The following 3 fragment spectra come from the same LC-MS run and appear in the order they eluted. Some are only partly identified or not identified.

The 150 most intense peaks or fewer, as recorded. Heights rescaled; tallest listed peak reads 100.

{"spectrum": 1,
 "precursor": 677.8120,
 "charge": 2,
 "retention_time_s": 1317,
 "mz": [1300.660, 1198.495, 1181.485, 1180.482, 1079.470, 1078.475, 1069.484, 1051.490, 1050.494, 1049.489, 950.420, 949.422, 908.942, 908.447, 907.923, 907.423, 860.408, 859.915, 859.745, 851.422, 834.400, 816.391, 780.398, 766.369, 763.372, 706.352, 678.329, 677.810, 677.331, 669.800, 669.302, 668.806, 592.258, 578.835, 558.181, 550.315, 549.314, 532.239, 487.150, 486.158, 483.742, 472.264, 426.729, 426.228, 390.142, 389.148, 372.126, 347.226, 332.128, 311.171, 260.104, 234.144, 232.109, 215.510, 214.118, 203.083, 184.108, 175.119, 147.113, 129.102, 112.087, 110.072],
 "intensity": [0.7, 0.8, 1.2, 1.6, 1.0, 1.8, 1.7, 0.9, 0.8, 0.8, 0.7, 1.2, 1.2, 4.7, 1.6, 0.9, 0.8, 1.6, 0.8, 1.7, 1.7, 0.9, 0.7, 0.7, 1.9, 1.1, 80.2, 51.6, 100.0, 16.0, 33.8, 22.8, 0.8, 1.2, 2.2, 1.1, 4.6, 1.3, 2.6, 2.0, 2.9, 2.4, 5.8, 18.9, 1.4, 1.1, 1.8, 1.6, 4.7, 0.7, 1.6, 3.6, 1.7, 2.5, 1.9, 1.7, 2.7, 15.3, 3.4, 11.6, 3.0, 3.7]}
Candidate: unidentified

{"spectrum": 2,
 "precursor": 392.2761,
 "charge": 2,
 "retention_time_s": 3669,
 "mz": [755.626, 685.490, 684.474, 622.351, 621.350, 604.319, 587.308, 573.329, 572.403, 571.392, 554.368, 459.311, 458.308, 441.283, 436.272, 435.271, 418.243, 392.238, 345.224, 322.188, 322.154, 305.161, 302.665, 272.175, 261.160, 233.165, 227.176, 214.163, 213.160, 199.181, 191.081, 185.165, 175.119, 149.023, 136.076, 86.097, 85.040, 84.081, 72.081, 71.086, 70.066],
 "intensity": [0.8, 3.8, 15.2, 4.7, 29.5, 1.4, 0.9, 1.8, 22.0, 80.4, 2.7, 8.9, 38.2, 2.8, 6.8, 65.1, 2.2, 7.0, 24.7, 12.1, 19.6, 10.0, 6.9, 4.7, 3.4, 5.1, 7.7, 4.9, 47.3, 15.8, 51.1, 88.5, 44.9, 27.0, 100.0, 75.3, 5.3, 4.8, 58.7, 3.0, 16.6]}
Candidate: VLLLGLR (prob. 0.90)
Calculated monoisotopic mass: 782.5378 Da | Bond coverage: 5 of 6 | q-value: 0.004
Interpreted peaks:
- 185.165: a2
- 571.392: y5
- 86.097: Imm-L/I
- 72.081: Imm-V
- 213.160: b2
- 175.119: y1
- 458.308: y4
- 345.224: y3
- 199.181: internal LL-CO
- 684.474: y6
- 459.311: y4 isotope
- 227.176: internal LL
- 214.163: b2 isotope
- 441.283: y4-NH3
- 554.368: y5-NH3

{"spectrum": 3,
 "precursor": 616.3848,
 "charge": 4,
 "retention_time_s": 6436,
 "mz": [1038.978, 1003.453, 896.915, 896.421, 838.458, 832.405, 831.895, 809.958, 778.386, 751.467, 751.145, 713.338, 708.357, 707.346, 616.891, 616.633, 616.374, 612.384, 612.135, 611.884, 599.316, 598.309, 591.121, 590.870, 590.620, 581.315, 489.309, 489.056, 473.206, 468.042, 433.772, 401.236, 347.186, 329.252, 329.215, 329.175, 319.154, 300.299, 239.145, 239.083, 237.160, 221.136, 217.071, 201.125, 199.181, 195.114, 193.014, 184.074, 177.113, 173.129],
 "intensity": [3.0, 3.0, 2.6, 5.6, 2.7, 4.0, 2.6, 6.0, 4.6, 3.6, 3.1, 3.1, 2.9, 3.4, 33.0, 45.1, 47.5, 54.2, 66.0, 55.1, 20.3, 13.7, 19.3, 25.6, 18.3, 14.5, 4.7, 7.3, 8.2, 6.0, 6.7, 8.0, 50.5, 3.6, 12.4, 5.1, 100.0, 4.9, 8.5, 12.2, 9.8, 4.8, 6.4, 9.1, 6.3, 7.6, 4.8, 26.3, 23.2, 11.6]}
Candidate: not identified

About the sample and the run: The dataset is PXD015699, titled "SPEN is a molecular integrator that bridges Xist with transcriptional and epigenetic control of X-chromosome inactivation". The sample under study is from Mus musculus. Digestion protease: trypsin. Acquired on Q Exactive HF-X with HCD.